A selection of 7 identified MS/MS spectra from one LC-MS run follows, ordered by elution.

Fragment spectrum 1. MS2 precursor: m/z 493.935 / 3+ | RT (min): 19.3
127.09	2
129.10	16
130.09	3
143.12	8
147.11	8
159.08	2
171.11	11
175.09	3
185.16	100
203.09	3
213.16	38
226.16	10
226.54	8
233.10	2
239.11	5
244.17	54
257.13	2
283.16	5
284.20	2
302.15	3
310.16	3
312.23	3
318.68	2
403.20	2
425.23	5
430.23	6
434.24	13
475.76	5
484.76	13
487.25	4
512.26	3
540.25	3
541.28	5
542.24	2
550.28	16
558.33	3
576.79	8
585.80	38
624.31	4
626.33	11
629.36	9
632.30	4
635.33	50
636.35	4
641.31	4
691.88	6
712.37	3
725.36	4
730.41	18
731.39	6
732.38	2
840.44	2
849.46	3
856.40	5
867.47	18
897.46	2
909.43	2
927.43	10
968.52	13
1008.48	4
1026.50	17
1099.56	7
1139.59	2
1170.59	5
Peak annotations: {"147.11": "y1", "632.30": "y7", "283.16": "b5++", "636.35": "b6", "318.68": "b6++", "129.10": "y1-H2O", "130.09": "y1-NH3", "310.16": "b6-NH3++"}
Peptide candidates:
1. KGEIHAIVGENGAGK | 0.90
Modified residues: none | Theoretical neutral mass: 1478.7841 Da
Likely co-fragmented peptide: VIVAMTHTAKGEPK [z=3] - b2 213.16, y2 244.17, b3 312.23, y4 430.23, y5 558.33, y6 629.36, y7 730.41, y8 867.47, y9 968.52, y10 1099.56

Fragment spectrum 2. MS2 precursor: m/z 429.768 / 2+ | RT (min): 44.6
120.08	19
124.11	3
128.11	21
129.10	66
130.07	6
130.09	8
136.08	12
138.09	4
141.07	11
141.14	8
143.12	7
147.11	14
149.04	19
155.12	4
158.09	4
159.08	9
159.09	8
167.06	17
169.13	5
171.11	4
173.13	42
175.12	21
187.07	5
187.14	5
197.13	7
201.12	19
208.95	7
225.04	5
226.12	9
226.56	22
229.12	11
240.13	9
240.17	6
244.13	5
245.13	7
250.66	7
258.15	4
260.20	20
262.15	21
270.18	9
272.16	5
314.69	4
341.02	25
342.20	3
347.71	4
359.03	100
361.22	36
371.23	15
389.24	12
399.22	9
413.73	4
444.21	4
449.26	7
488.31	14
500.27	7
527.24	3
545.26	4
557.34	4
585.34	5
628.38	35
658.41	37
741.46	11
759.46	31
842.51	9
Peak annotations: {"147.11": "y1", "260.20": "y2", "389.24": "y3", "488.31": "y4", "658.41": "y6", "759.46": "y7", "201.12": "b2", "258.15": "b3", "371.23": "b4", "129.10": "y1-H2O", "130.09": "y1-NH3", "240.13": "b3-H2O", "173.13": "a2", "270.18": "int GIV", "272.16": "int TGI", "342.20": "int IVE", "399.22": "int GIVE"}
Peptide candidates:
1. VTGIVELK | 0.99
Modified residues: none | Theoretical neutral mass: 857.5222 Da

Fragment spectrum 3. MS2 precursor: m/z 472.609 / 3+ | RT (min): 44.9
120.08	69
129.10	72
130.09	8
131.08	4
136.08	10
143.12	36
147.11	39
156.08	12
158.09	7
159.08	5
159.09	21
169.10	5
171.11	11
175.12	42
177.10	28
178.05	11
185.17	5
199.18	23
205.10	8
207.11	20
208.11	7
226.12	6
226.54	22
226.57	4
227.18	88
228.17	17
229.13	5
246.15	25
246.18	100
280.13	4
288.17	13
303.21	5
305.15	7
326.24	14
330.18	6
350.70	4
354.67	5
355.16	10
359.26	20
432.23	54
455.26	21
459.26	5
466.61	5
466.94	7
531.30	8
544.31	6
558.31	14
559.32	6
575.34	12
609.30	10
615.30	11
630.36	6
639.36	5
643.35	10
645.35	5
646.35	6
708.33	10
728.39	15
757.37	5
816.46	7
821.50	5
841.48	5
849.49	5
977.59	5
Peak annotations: {"175.12": "y1", "575.34": "y4", "288.17": "y4++", "615.30": "b5", "728.39": "b6", "841.48": "b7", "158.09": "y1-NH3", "558.31": "y4-NH3", "643.35": "y10-NH3++", "466.61": "prec-H2O+++", "466.94": "prec-NH3+++", "120.08": "imm F"}
Peptide candidates:
1. LSREELLPFRR | 0.90
Modified residues: none | Theoretical neutral mass: 1414.8045 Da

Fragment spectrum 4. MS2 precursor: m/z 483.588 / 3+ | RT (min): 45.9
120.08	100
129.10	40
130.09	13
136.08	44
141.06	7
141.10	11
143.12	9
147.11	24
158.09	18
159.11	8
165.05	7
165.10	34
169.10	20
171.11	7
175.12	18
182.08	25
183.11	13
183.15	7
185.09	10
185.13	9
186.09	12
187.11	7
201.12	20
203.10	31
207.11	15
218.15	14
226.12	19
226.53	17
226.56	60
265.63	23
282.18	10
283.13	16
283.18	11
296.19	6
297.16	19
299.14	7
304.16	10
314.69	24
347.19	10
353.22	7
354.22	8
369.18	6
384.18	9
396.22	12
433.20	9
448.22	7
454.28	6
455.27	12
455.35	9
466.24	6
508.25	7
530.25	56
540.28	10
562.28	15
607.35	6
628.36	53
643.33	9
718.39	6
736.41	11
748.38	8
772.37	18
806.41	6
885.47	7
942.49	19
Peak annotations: {"175.12": "y1", "304.16": "y2", "433.20": "y3", "530.25": "y4", "265.63": "y4++", "643.33": "y5", "772.37": "y6", "885.47": "y7", "942.49": "y8", "540.28": "y9++", "186.09": "b2", "806.41": "b8", "158.09": "a2"}
Peptide candidates:
1. NAIAHGIELPEER | 0.99
Modified residues: none | Theoretical neutral mass: 1447.7419 Da

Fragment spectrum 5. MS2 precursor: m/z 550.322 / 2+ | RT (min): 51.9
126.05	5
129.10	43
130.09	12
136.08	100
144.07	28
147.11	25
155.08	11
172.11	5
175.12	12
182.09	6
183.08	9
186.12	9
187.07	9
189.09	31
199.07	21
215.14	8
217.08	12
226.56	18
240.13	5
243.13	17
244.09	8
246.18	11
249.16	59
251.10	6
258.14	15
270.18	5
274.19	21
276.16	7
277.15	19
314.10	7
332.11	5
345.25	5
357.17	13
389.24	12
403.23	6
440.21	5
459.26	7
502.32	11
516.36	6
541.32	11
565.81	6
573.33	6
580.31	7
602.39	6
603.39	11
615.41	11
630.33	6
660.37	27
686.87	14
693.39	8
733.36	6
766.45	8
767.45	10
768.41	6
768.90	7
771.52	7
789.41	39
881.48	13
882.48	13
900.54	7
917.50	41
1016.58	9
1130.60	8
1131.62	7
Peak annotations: {"147.11": "y1", "276.16": "y2", "389.24": "y3", "615.41": "y5", "900.54": "y8", "129.10": "y1-H2O", "130.09": "y1-NH3", "258.14": "y2-H2O", "182.09": "b2-H2O", "183.08": "b2-NH3", "580.31": "b6-H2O", "693.39": "b7-H2O", "172.11": "a2", "541.32": "prec-H2O++"}
Peptide candidates:
1. QAEGVIILEK | 0.99
Modified residues: none | Theoretical neutral mass: 1098.6285 Da

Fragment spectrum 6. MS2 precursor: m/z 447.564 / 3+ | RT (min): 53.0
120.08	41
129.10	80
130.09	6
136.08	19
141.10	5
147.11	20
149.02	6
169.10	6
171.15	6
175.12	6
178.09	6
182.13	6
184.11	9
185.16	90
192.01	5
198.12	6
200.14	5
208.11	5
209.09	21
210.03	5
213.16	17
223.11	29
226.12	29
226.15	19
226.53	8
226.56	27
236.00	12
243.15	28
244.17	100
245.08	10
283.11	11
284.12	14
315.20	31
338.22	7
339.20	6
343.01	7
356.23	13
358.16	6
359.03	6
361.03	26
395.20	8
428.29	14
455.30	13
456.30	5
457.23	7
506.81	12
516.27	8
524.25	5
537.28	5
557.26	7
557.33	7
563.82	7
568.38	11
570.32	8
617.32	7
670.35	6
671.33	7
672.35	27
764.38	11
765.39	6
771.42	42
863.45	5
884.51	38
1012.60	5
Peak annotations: {"175.12": "y1", "516.27": "y4", "617.32": "y5", "863.45": "y7", "537.28": "y9-NH3++", "223.11": "a2", "120.08": "imm F", "136.08": "imm Y"}
Peptide candidates:
1. SYQVVFTHGFR | 0.85
Modified residues: none | Theoretical neutral mass: 1339.6673 Da
Likely co-fragmented peptide: LVNKLVDEIAPK [z=3] - y1 147.11, b2 213.16, y2 244.17, y3 315.20, y4 428.29, b4 455.30, b5 568.38, y6 672.35, y7 771.42, y8 884.51, y9 1012.60

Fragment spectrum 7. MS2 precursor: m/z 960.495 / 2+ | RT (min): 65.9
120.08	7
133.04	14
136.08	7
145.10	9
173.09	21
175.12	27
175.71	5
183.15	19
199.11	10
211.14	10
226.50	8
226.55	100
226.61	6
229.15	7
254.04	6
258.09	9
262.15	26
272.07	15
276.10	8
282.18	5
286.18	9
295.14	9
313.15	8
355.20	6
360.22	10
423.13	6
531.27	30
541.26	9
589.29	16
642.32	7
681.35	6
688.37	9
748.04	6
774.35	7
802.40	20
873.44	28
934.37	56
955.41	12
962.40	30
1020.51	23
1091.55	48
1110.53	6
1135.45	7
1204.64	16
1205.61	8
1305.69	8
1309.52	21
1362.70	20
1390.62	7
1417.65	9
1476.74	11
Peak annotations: {"360.22": "y3", "589.29": "y5", "688.37": "y6", "802.40": "y7", "873.44": "y8", "1020.51": "y9", "1091.55": "y10", "1204.64": "y11", "1305.69": "y12", "1362.70": "y13", "1476.74": "y14", "173.09": "b2", "286.18": "b3", "229.15": "y2-NH3", "355.20": "b4-H2O", "541.26": "b6-NH3", "145.10": "a2", "120.08": "imm F"}
Peptide candidates:
1. TALSANGTIAFANVNDNVK | 0.99
Modified residues: none | Theoretical neutral mass: 1918.9749 Da

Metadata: Sample: Fervidobacterium pennivorans DSM 9078. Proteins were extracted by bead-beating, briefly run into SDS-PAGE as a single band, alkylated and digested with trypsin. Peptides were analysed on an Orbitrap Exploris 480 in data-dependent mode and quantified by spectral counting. Proteins were proteolysed with trypsin. These spectra were measured on Orbitrap Exploris 480.